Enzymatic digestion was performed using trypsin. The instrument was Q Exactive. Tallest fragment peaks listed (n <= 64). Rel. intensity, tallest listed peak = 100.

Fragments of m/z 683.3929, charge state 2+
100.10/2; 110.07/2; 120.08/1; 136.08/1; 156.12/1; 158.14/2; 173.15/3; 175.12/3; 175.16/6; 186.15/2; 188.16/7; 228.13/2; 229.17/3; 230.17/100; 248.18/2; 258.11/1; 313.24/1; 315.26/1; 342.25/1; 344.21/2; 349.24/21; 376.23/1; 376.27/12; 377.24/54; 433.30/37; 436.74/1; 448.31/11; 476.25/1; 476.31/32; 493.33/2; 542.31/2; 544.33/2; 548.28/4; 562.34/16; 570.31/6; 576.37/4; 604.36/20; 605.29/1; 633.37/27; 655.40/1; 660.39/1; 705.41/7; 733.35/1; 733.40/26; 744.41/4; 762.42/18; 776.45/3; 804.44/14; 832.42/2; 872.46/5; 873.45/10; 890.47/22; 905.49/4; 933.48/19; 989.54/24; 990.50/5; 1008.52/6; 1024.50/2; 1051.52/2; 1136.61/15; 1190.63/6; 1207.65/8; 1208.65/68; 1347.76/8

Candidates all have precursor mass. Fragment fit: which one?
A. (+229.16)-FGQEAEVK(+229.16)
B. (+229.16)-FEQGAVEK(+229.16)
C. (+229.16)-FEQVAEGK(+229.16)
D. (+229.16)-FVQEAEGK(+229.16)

Candidate D, (+229.16)-FVQEAEGK(+229.16). Match counts for b and y ions: 4 for A, 4 for B, 10 for C and 14 for D.

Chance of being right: 99%
Assigned peaks:
mz,ion
120.08,imm. F
228.13,internal VQ
230.17,tag ion
258.11,internal QE
349.24,a1
376.27,y1
377.24,b1
433.30,y2
436.74,y6-18^2
448.31,a2
476.31,b2
544.33,y3-18
562.34,y3
576.37,a3
604.36,b3
633.37,y4
705.41,a4
733.40,b4
744.41,y5-18
762.42,y5
776.45,a5
804.44,b5
872.46,y6-18
873.45,y6-17
890.47,y6
905.49,a6
933.48,b6
989.54,y7
990.50,b7